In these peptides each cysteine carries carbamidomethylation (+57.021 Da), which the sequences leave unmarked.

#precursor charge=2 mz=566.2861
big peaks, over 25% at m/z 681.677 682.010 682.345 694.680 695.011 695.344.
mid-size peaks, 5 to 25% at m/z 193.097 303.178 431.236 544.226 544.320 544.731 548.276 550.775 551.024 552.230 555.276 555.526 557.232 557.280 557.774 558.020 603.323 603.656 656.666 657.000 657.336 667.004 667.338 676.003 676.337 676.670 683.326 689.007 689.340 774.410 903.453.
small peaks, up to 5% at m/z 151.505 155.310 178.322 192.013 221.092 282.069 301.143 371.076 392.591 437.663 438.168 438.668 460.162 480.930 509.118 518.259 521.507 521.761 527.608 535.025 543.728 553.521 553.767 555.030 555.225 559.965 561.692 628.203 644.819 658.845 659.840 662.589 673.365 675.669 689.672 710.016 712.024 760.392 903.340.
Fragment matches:
303.18  y2
431.24  y3
544.32  y4
557.28  prec-H2O 2+
557.77  prec-NH3 2+
673.37  y5
683.33  b6-H2O
774.41  y6
903.45  y7
Match: EVETELQQR
Est. probability: 90%
Modified residues: none
Elemental formula: C46H78N14O19
Explained intensity: 10%

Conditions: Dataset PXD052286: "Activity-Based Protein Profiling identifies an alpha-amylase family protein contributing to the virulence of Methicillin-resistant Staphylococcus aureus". The sample analysed here came from Staphylococcus aureus. Recorded for this sample: strain: USA300 JE2; material: cells; medium: tryptic soy agar with 100 mM MgCl2; time: 24 h growth; extract: streptavidin enrichment of probe-labelled proteins. Proteolysis: trypsin. MS/MS on LTQ Orbitrap, fragmentation by CID.